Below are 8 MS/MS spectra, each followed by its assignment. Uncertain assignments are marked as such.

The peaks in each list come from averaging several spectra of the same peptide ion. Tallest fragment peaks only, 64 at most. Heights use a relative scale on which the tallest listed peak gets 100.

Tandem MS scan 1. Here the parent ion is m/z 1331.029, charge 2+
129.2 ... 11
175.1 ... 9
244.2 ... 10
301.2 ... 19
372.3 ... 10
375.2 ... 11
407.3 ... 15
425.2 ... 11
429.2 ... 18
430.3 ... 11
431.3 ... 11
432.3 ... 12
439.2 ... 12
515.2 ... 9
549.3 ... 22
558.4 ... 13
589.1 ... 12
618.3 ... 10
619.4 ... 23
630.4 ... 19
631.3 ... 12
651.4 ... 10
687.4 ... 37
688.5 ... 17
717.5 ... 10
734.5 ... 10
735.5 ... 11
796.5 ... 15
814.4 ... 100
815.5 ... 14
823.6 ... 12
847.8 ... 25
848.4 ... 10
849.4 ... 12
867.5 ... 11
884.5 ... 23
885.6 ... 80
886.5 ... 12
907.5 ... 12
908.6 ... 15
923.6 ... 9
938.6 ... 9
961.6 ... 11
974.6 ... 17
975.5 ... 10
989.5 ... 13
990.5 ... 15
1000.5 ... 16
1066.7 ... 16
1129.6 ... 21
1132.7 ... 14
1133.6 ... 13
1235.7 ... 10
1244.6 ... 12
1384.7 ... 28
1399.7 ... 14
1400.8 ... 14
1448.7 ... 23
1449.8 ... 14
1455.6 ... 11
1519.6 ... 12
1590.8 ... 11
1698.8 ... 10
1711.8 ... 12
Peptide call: M[Oxidation]YQGAGAGM[Oxidation]GDAAGM[Oxidation]DEDAPSGGSGAGPK
P(correct): 99%
Modifications: oxidation on M1, oxidation on M9 and oxidation on M15
Elemental formula: C104H161N31O45S3
Bonds covered: 15 of 28
Fragment ions:
129.2 ... 11 <y1-H2O>
175.1 ... 9 <?>
244.2 ... 10 <y2>
301.2 ... 19 <y3>
372.3 ... 10 <y4>
375.2 ... 11 <?>
407.3 ... 15 <?>
425.2 ... 11 <?>
429.2 ... 18 <y5>
430.3 ... 11 <?>
431.3 ... 11 <?>
432.3 ... 12 <?>
439.2 ... 12 <b3>
515.2 ... 9 <?>
549.3 ... 22 <b5-H2O>
558.4 ... 13 <?>
589.1 ... 12 <?>
618.3 ... 10 <?>
619.4 ... 23 <?>
630.4 ... 19 <y8>
631.3 ... 12 <?>
651.4 ... 10 <?>
687.4 ... 37 <y15-H2O²⁺>
688.5 ... 17 <?>
717.5 ... 10 <y9>
734.5 ... 10 <?>
735.5 ... 11 <?>
796.5 ... 15 <?>
814.4 ... 100 <y10>
815.5 ... 14 <y10 M+1>
823.6 ... 12 <?>
847.8 ... 25 <?>
848.4 ... 10 <?>
849.4 ... 12 <?>
867.5 ... 11 <y11-H2O>
884.5 ... 23 <?>
885.6 ... 80 <y11>
886.5 ... 12 <y11 M+1>
907.5 ... 12 <?>
908.6 ... 15 <?>
923.6 ... 9 <?>
938.6 ... 9 <?>
961.6 ... 11 <?>
974.6 ... 17 <?>
975.5 ... 10 <?>
989.5 ... 13 <?>
990.5 ... 15 <?>
1000.5 ... 16 <y12>
1066.7 ... 16 <?>
1129.6 ... 21 <y13>
1132.7 ... 14 <?>
1133.6 ... 13 <?>
1235.7 ... 10 <?>
1244.6 ... 12 <y14>
1384.7 ... 28 <?>
1399.7 ... 14 <?>
1400.8 ... 14 <?>
1448.7 ... 23 <y16>
1449.8 ... 14 <y16 M+1>
1455.6 ... 11 <?>
1519.6 ... 12 <y17>
1590.8 ... 11 <y18>
1698.8 ... 10 <?>
1711.8 ... 12 <?>

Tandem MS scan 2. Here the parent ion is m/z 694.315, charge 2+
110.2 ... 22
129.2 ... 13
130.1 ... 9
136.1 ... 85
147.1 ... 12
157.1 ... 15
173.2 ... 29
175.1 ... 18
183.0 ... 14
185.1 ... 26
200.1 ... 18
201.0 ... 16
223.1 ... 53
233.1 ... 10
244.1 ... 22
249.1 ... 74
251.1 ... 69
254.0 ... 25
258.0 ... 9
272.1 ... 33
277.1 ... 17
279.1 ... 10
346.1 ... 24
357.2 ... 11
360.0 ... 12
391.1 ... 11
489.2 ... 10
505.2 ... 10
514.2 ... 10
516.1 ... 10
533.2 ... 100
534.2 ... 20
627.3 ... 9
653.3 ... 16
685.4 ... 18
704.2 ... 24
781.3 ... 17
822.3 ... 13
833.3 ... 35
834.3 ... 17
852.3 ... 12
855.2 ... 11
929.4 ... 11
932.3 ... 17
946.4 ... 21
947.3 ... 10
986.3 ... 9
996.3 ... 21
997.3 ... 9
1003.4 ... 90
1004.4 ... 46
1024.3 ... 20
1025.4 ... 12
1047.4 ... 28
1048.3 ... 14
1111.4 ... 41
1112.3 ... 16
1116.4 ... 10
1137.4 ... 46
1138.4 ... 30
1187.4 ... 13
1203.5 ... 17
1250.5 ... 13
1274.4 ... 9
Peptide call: LYDGSAM[Oxidation]ENLMK
P(correct): 98%
Modifications: oxidation on M7
Elemental formula: C58H94N14O21S2
Bonds covered: 8 of 11
Fragment ions:
110.2 ... 22 <?>
129.2 ... 13 <?>
130.1 ... 9 <?>
136.1 ... 85 <immonium Y>
147.1 ... 12 <y1>
157.1 ... 15 <?>
173.2 ... 29 <?>
175.1 ... 18 <?>
183.0 ... 14 <?>
185.1 ... 26 <?>
200.1 ... 18 <?>
201.0 ... 16 <?>
223.1 ... 53 <?>
233.1 ... 10 <?>
244.1 ... 22 <?>
249.1 ... 74 <a2>
251.1 ... 69 <?>
254.0 ... 25 <?>
258.0 ... 9 <?>
272.1 ... 33 <?>
277.1 ... 17 <b2>
279.1 ... 10 <?>
346.1 ... 24 <?>
357.2 ... 11 <?>
360.0 ... 12 <?>
391.1 ... 11 <y3>
489.2 ... 10 <?>
505.2 ... 10 <y4>
514.2 ... 10 <?>
516.1 ... 10 <?>
533.2 ... 100 <?>
534.2 ... 20 <?>
627.3 ... 9 <?>
653.3 ... 16 <?>
685.4 ... 18 <prec-H2O²⁺>
704.2 ... 24 <?>
781.3 ... 17 <y6>
822.3 ... 13 <?>
833.3 ... 35 <?>
834.3 ... 17 <?>
852.3 ... 12 <y7>
855.2 ... 11 <?>
929.4 ... 11 <?>
932.3 ... 17 <?>
946.4 ... 21 <?>
947.3 ... 10 <?>
986.3 ... 9 <?>
996.3 ... 21 <y9>
997.3 ... 9 <?>
1003.4 ... 90 <?>
1004.4 ... 46 <?>
1024.3 ... 20 <?>
1025.4 ... 12 <?>
1047.4 ... 28 <?>
1048.3 ... 14 <?>
1111.4 ... 41 <y10>
1112.3 ... 16 <y10 M+1>
1116.4 ... 10 <?>
1137.4 ... 46 <?>
1138.4 ... 30 <?>
1187.4 ... 13 <?>
1203.5 ... 17 <?>
1250.5 ... 13 <?>
1274.4 ... 9 <y11>

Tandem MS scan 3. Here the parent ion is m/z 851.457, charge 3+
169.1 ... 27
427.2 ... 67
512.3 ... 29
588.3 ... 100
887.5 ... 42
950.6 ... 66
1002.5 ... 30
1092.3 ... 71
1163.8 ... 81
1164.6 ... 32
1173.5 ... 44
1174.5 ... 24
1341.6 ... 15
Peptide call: LLAELLDEALLNAGNN[Deamidated]GNKPSLSGK
P(correct): 85%
Not ruled out: anything else (prob. 15%)
Modifications: deamidation on N16
Elemental formula: C110H186N30O39
Bonds covered: 7 of 24
Fragment ions:
169.1 ... 27 <?>
427.2 ... 67 <b4>
512.3 ... 29 <a5>
588.3 ... 100 <y6>
887.5 ... 42 <y9>
950.6 ... 66 <y19²⁺>
1002.5 ... 30 <y10>
1092.3 ... 71 <?>
1163.8 ... 81 <y23²⁺>
1164.6 ... 32 <?>
1173.5 ... 44 <y12>
1174.5 ... 24 <y12 M+1>
1341.6 ... 15 <y14-NH3>

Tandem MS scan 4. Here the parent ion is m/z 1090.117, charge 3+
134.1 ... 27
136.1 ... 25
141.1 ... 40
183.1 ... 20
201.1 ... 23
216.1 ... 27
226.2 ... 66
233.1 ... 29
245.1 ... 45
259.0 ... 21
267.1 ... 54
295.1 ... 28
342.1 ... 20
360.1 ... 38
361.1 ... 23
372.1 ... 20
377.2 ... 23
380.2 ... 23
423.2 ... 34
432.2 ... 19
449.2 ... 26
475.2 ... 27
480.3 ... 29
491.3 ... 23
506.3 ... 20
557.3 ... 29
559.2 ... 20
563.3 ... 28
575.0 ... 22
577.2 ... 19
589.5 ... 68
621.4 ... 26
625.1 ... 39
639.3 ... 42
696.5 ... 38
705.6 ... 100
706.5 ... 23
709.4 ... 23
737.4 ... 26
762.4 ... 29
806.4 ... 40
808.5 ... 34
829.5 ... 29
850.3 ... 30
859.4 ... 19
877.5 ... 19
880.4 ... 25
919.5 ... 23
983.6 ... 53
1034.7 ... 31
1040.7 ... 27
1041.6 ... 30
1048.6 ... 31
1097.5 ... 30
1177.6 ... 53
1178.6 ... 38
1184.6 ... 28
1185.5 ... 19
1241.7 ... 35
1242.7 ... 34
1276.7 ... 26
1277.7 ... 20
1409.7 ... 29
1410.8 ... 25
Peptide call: MYQGAGEDM[Oxidation]GGAGGMDEDAPAGSGGPGPKIEEVD
P(correct): 60%
Not ruled out: MYQGAGEDMGGAGGM[Oxidation]DEDAPAGSGGPGPKIEEVD (prob. 30%)
Fragment ions under the best match:
134.1 ... 27 <y1>
136.1 ... 25 <immonium Y>
141.1 ... 40 <?>
183.1 ... 20 <?>
201.1 ... 23 <?>
216.1 ... 27 <?>
226.2 ... 66 <?>
233.1 ... 29 <y2>
245.1 ... 45 <?>
259.0 ... 21 <?>
267.1 ... 54 <a2>
295.1 ... 28 <b2>
342.1 ... 20 <?>
360.1 ... 38 <?>
361.1 ... 23 <?>
372.1 ... 20 <?>
377.2 ... 23 <?>
380.2 ... 23 <?>
423.2 ... 34 <b3>
432.2 ... 19 <?>
449.2 ... 26 <?>
475.2 ... 27 <?>
480.3 ... 29 <b4>
491.3 ... 23 <y4>
506.3 ... 20 <?>
557.3 ... 29 <b11²⁺>
559.2 ... 20 <?>
563.3 ... 28 <?>
575.0 ... 22 <?>
577.2 ... 19 <?>
589.5 ... 68 <?>
621.4 ... 26 <y13²⁺ or b13²⁺>
625.1 ... 39 <?>
639.3 ... 42 <?>
696.5 ... 38 <?>
705.6 ... 100 <y15²⁺>
706.5 ... 23 <?>
709.4 ... 23 <a7>
737.4 ... 26 <b7>
762.4 ... 29 <?>
806.4 ... 40 <?>
808.5 ... 34 <?>
829.5 ... 29 <y7>
850.3 ... 30 <?>
859.4 ... 19 <?>
877.5 ... 19 <?>
880.4 ... 25 <?>
919.5 ... 23 <?>
983.6 ... 53 <y9>
1034.7 ... 31 <?>
1040.7 ... 27 <y10>
1041.6 ... 30 <?>
1048.6 ... 31 <?>
1097.5 ... 30 <y11>
1177.6 ... 53 <?>
1178.6 ... 38 <?>
1184.6 ... 28 <y12 or b12>
1185.5 ... 19 <?>
1241.7 ... 35 <y13>
1242.7 ... 34 <y13 M+1>
1276.7 ... 26 <?>
1277.7 ... 20 <?>
1409.7 ... 29 <y15>
1410.8 ... 25 <y15 M+1>

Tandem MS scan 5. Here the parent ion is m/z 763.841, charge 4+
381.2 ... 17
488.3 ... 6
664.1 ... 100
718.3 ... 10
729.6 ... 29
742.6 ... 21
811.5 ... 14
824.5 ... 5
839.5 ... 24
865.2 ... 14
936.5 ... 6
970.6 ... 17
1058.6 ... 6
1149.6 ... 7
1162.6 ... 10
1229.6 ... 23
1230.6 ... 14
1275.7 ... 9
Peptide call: NEHALDMAAPVHGNPGDPN[Deamidated]GSMDDYSLVK
P(correct): 85%
Not ruled out: anything else (prob. 15%)
Modifications: deamidation on N19
Elemental formula: C128H194N36O47S2
Bonds covered: 8 of 28
Fragment ions:
381.2 ... 17 <b3>
488.3 ... 6 <?>
664.1 ... 100 <y12²⁺>
718.3 ... 10 <?>
729.6 ... 29 <b14²⁺>
742.6 ... 21 <?>
811.5 ... 14 <b7>
824.5 ... 5 <?>
839.5 ... 24 <y7>
865.2 ... 14 <?>
936.5 ... 6 <?>
970.6 ... 17 <y8>
1058.6 ... 6 <?>
1149.6 ... 7 <b11>
1162.6 ... 10 <?>
1229.6 ... 23 <y11>
1230.6 ... 14 <y11 M+1>
1275.7 ... 9 <?>

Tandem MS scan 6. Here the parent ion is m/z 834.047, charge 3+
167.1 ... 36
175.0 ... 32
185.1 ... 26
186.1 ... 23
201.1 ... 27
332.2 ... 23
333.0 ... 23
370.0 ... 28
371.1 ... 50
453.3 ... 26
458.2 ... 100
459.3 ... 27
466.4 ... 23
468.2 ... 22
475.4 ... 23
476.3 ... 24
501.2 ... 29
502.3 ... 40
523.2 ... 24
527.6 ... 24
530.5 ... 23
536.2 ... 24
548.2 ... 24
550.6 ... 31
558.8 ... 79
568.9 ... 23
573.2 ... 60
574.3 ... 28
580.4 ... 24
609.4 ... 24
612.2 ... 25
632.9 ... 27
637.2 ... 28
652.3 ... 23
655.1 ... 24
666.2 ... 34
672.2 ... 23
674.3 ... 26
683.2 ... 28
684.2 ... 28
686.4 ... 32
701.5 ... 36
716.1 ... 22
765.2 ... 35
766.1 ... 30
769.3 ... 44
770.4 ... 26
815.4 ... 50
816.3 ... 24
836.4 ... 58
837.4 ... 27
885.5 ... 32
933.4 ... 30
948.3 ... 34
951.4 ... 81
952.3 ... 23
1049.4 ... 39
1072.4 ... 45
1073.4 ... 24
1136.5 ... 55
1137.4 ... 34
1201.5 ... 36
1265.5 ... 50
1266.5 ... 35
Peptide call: NAVTHN[Deamidated]GAAN[Deamidated]PSVESTDM[Oxidation]IDSPVR
P(correct): 98%
Modifications: deamidation on N6, deamidation on N10 and oxidation on M18
Elemental formula: C101H162N30O42S
Bonds covered: 8 of 23
Fragment ions:
167.1 ... 36 <?>
175.0 ... 32 <y1>
185.1 ... 26 <?>
186.1 ... 23 <?>
201.1 ... 27 <?>
332.2 ... 23 <?>
333.0 ... 23 <?>
370.0 ... 28 <?>
371.1 ... 50 <y3>
453.3 ... 26 <?>
458.2 ... 100 <y4>
459.3 ... 27 <y4 M+1>
466.4 ... 23 <?>
468.2 ... 22 <?>
475.4 ... 23 <?>
476.3 ... 24 <?>
501.2 ... 29 <?>
502.3 ... 40 <?>
523.2 ... 24 <b5>
527.6 ... 24 <?>
530.5 ... 23 <?>
536.2 ... 24 <?>
548.2 ... 24 <?>
550.6 ... 31 <?>
558.8 ... 79 <?>
568.9 ... 23 <b12²⁺ or y10²⁺>
573.2 ... 60 <y5>
574.3 ... 28 <y5 M+1>
580.4 ... 24 <?>
609.4 ... 24 <b13-H2O²⁺>
612.2 ... 25 <?>
632.9 ... 27 <?>
637.2 ... 28 <?>
652.3 ... 23 <?>
655.1 ... 24 <?>
666.2 ... 34 <?>
672.2 ... 23 <?>
674.3 ... 26 <?>
683.2 ... 28 <b14²⁺ or y12²⁺>
684.2 ... 28 <?>
686.4 ... 32 <y6>
701.5 ... 36 <?>
716.1 ... 22 <?>
765.2 ... 35 <?>
766.1 ... 30 <?>
769.3 ... 44 <?>
770.4 ... 26 <?>
815.4 ... 50 <?>
816.3 ... 24 <?>
836.4 ... 58 <?>
837.4 ... 27 <?>
885.5 ... 32 <?>
933.4 ... 30 <?>
948.3 ... 34 <y8>
951.4 ... 81 <?>
952.3 ... 23 <?>
1049.4 ... 39 <y9 or b11>
1072.4 ... 45 <?>
1073.4 ... 24 <?>
1136.5 ... 55 <y10 or b12>
1137.4 ... 34 <?>
1201.5 ... 36 <?>
1265.5 ... 50 <y11>
1266.5 ... 35 <y11 M+1>

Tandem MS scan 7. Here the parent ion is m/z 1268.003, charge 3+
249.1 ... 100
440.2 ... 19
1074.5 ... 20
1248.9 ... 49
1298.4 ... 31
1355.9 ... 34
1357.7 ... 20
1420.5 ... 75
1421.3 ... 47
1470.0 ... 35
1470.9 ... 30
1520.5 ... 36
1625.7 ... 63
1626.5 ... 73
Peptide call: LYFEPLTVEDVSNVLDLERPDGIIVQFGGQTPLK
P(correct): 90%
Modifications: none
Elemental formula: C174H273N41O54
Bonds covered: 9 of 33
Fragment ions:
249.1 ... 100 <a2>
440.2 ... 19 <y4-H2O>
1074.5 ... 20 <y10>
1248.9 ... 49 <y23²⁺>
1298.4 ... 31 <y24²⁺>
1355.9 ... 34 <y25²⁺>
1357.7 ... 20 <y13>
1420.5 ... 75 <y26²⁺>
1421.3 ... 47 <?>
1470.0 ... 35 <y27²⁺>
1470.9 ... 30 <?>
1520.5 ... 36 <y28²⁺>
1625.7 ... 63 <y30²⁺>
1626.5 ... 73 <?>

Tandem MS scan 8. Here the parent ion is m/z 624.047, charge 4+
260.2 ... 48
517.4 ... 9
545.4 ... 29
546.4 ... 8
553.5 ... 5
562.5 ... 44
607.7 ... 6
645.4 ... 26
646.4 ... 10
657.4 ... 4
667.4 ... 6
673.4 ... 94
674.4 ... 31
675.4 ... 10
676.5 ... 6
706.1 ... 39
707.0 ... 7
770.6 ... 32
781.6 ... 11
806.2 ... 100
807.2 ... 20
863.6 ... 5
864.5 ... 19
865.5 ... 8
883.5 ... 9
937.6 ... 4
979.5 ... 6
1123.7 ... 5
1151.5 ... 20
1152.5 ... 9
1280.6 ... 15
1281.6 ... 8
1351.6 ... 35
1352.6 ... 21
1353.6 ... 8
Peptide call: MREQQPLAEGDDTRFNETDIK
P(correct): 90%
Modifications: none
Elemental formula: C103H165N31O39S
Bonds covered: 7 of 20
Fragment ions:
260.2 ... 48 <y2>
517.4 ... 9 <a4>
545.4 ... 29 <b4>
546.4 ... 8 <b4 M+1>
553.5 ... 5 <?>
562.5 ... 44 <y9²⁺ or b10-NH3²⁺>
607.7 ... 6 <y16³⁺>
645.4 ... 26 <a5>
646.4 ... 10 <?>
657.4 ... 4 <?>
667.4 ... 6 <?>
673.4 ... 94 <b5>
674.4 ... 31 <b5 M+1>
675.4 ... 10 <?>
676.5 ... 6 <?>
706.1 ... 39 <y12²⁺>
707.0 ... 7 <?>
770.6 ... 32 <y13²⁺>
781.6 ... 11 <?>
806.2 ... 100 <y14²⁺>
807.2 ... 20 <?>
863.6 ... 5 <?>
864.5 ... 19 <?>
865.5 ... 8 <?>
883.5 ... 9 <b7>
937.6 ... 4 <b8-NH3>
979.5 ... 6 <?>
1123.7 ... 5 <y9>
1151.5 ... 20 <?>
1152.5 ... 9 <?>
1280.6 ... 15 <?>
1281.6 ... 8 <?>
1351.6 ... 35 <?>
1352.6 ... 21 <?>
1353.6 ... 8 <?>

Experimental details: The sample material stems from Zea mays. The fragmentation method was HCD. Fragment m/z values are accurate only to about 0.5.